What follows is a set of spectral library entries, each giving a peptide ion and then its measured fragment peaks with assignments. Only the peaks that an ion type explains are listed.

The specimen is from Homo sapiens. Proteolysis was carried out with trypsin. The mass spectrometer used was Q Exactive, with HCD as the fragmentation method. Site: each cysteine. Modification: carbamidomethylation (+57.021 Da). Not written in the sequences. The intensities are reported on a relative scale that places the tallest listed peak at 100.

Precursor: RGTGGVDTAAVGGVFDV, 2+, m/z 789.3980
- 120.081 -> 100 [imm. F]
- 214.118 -> 21 [int(GGV)]
- 233.113 -> 13 [y2]
- 235.107 -> 15 [int(FD-CO)]
- 263.102 -> 40 [int(FD)]
- 380.181 -> 19 [y3]
- 443.721 -> 18 [b10++]
- 493.260 -> 13 [b11++]
- 521.766 -> 14 [b12++]
- 550.275 -> 15 [b13++]
- 643.312 -> 20 [b7]
- 815.398 -> 18 [b9]
- 886.436 -> 71 [b10]
- 957.510 -> 26 [a11]
- 985.504 -> 59 [b11]
- 1042.526 -> 16 [b12]
- 1099.551 -> 57 [b13]
- 1170.622 -> 28 [a14]
- 1198.618 -> 40 [b14]
Certainty: 99%

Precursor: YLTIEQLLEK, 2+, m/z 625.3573
- 129.102 -> 14 [y1-H2O]
- 136.076 -> 100 [imm. Y]
- 147.113 -> 7 [y1]
- 187.144 -> 24 [int(LT-CO)]
- 215.139 -> 12 [int(LT)]
- 243.135 -> 6 [int(IE)]
- 249.160 -> 96 [a2]
- 258.107 -> 6 [int(EQ)]
- 276.153 -> 8 [y2]
- 277.154 -> 27 [b2]
- 360.191 -> 9 [b3-H2O]
- 371.192 -> 7 [int(IEQ)]
- 378.203 -> 9 [b3]
- 389.242 -> 12 [y3]
- 502.324 -> 9 [y4]
- 630.384 -> 10 [y5]
- 759.425 -> 33 [y6]
- 872.508 -> 19 [y7]
- 973.556 -> 67 [y8]
Certainty: 99%

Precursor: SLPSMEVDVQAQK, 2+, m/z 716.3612
- 101.071 -> 23 [imm. Q]
- 104.053 -> 13 [imm. M]
- 129.102 -> 100 [y1-H2O]
- 130.086 -> 19 [y1-NH3]
- 147.113 -> 31 [y1]
- 173.129 -> 48 [a2]
- 201.123 -> 20 [b2]
- 445.174 -> 21 [int(PSME)]
- 474.267 -> 14 [y4]
- 616.302 -> 48 [y11++]
- 688.364 -> 25 [y6]
- 787.435 -> 29 [y7]
- 916.474 -> 26 [y8]
- 1047.514 -> 29 [y9]
- 1134.546 -> 36 [y10]
- 1231.597 -> 18 [y11]
Certainty: 99%

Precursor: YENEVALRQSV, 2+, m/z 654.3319
- 101.071 -> 11 [imm. Q]
- 102.055 -> 7 [imm. E]
- 136.076 -> 96 [imm. Y]
- 205.118 -> 8 [y2]
- 216.098 -> 9 [int(QS)]
- 226.082 -> 11 [int(EN-H2O)]
- 244.093 -> 26 [int(EN)]
- 265.118 -> 68 [a2]
- 293.113 -> 45 [b2]
- 315.166 -> 6 [y3-H2O]
- 343.161 -> 14 [int(NEV)]
- 407.156 -> 18 [b3]
- 489.278 -> 29 [y4]
- 508.203 -> 7 [a4]
- 536.198 -> 15 [b4]
- 602.362 -> 31 [y5]
- 656.378 -> 6 [y6-NH3]
- 673.399 -> 100 [y6]
- 772.467 -> 60 [y7]
- 901.510 -> 22 [y8]
- 975.488 -> 8 [b8]
- 998.529 -> 9 [y9-NH3]
- 1015.553 -> 66 [y9]
- 1144.594 -> 9 [y10]
Certainty: 99%